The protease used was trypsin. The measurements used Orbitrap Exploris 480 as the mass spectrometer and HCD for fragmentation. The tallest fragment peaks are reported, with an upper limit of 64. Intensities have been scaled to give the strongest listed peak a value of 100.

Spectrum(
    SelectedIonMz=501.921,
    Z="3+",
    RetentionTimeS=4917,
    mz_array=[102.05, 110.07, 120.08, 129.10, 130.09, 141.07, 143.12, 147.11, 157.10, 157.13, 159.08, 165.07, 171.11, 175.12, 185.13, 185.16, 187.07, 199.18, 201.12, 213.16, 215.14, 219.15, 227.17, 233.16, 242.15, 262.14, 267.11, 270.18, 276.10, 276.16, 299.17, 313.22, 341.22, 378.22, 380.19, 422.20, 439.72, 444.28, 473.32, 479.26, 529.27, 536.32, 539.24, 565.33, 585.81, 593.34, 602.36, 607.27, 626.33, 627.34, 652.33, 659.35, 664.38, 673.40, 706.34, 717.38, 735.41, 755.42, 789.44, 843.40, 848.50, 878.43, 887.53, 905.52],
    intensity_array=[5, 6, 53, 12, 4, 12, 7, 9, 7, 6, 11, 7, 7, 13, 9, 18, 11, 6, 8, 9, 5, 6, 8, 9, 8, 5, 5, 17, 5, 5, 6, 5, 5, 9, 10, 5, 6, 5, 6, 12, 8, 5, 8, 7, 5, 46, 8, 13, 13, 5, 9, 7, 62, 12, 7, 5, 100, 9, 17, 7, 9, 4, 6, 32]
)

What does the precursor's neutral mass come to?
The neutral mass is 1502.741 Da, from (m/z − 1.00728) × 3.

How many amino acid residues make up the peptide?
The peptide has 13 residues.

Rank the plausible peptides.
ADFITLHVPM[+15.9949]TDK (99%)

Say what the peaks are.
120.08 → imm F
607.27 → y(5)
129.10 → y(1)-H2O
159.08 → a(2)
187.07 → b(2)
147.11 → y(1)
529.27 → y(9) 2+
659.35 → y(11) 2+
843.40 → y(7)
706.34 → y(6)
110.07 → imm H
585.81 → y(10) 2+
422.20 → y(7) 2+
262.14 → y(2)
130.09 → y(1)-NH3
Probable second peptide in the scan: VGIAAGTIFR (2+), giving b(2) 157.10, y(1) 175.12, b(3) 270.18, b(4) 341.22, y(4) 536.32, y(5) 593.34, y(6) 664.38, y(7) 735.41, y(8) 848.50, y(9) 905.52